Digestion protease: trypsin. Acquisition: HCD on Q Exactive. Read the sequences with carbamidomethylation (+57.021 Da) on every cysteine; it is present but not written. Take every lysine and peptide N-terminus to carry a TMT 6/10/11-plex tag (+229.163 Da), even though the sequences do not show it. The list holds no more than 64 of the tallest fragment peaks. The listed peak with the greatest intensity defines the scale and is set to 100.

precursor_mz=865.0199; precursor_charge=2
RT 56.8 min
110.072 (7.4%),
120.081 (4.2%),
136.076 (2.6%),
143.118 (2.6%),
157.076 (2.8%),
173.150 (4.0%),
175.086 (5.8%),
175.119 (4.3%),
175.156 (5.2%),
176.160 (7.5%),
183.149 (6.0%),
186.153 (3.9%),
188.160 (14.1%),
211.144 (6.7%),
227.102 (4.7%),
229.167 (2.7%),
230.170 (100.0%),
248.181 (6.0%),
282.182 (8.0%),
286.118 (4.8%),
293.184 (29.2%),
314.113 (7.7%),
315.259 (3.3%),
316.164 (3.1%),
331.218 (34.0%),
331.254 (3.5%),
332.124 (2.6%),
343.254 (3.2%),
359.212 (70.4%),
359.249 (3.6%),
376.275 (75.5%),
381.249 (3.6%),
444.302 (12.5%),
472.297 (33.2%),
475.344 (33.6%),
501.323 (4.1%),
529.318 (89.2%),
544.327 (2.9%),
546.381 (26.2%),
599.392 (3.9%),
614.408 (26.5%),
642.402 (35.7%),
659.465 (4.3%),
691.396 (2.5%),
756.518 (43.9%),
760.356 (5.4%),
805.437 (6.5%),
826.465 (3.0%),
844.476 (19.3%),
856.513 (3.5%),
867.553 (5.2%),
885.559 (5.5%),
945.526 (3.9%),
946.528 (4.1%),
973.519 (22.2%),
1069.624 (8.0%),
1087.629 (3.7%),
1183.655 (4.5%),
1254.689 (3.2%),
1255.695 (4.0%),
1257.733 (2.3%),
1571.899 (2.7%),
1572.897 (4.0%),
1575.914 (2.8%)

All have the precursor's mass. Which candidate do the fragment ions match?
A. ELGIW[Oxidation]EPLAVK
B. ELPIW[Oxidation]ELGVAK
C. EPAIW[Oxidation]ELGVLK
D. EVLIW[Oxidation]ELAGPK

Choice A, ELGIW[Oxidation]EPLAVK. b and y ions matched to peaks: 16 for A, 6 for B, 2 for C and 2 for D.

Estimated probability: 90%
Ions assigned: 376.28 y1, 475.34 y2, 546.38 y3, 659.47 y4, 756.52 y5, 885.56 y6, 1087.63 y7, 1257.73 y9, 359.21 b1, 472.30 b2, 529.32 b3, 642.40 b4, 844.48 b5, 973.52 b6, 1183.66 b8, 1254.69 b9, 359.25 y1-NH3, 867.55 y6-H2O, 1069.62 y7-H2O, 826.47 b5-H2O, 331.22 a1, 444.30 a2, 501.32 a3, 614.41 a4, 945.53 a6, 183.15 PL-CO internal, 211.14 PL internal, 227.10 EP internal, 282.18 PLA internal, 314.11 W[Oxidation]E-H2O internal, 316.16 IW[Oxidation] internal, 332.12 W[Oxidation]E internal, 381.25 PLAV internal, 230.17 cleaved tag, 946.53 a6 13C, 1255.70 b9 13C